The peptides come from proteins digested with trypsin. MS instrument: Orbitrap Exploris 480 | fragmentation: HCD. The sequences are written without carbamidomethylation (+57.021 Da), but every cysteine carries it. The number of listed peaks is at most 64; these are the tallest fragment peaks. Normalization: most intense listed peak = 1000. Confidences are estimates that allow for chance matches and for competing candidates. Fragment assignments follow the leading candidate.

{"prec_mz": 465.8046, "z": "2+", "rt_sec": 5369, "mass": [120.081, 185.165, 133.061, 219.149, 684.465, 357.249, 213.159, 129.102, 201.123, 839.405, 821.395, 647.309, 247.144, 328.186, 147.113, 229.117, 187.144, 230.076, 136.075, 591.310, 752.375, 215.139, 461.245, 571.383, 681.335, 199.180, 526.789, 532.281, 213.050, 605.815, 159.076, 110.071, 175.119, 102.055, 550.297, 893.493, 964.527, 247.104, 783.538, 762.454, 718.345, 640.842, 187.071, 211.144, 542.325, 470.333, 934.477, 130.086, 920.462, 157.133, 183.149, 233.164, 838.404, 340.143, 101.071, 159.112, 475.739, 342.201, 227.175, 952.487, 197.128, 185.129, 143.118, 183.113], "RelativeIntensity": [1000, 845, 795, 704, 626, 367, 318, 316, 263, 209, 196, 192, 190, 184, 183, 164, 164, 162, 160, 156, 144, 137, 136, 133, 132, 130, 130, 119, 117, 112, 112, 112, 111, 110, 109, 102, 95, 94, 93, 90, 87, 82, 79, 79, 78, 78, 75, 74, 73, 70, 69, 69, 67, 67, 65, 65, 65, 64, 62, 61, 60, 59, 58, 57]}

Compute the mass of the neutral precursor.
That works out to 929.595 Da: (m/z − 1.00728) × 2.

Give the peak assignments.
m/z 147.113: y1 +K
m/z 357.249: y3 +PI
m/z 470.333: y4 +L
m/z 571.383: y5 +T
m/z 684.465: y6 +L
m/z 783.538: y7 +V
m/z 247.144: b2 +FV
m/z 129.102: y1-H2O
m/z 130.086: y1-NH3
m/z 219.149: a2
m/z 120.081: F immonium

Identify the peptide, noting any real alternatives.
FVLTLPIK
Chance of being right: 0.99
Likely co-fragmented peptide: VLDLIAHMASVNN, charge 3, m/z 466.25; its peaks: y1 133.061, b2 213.159, y2 247.104, b3 328.186, b7 762.454, b8 893.493, b9 964.527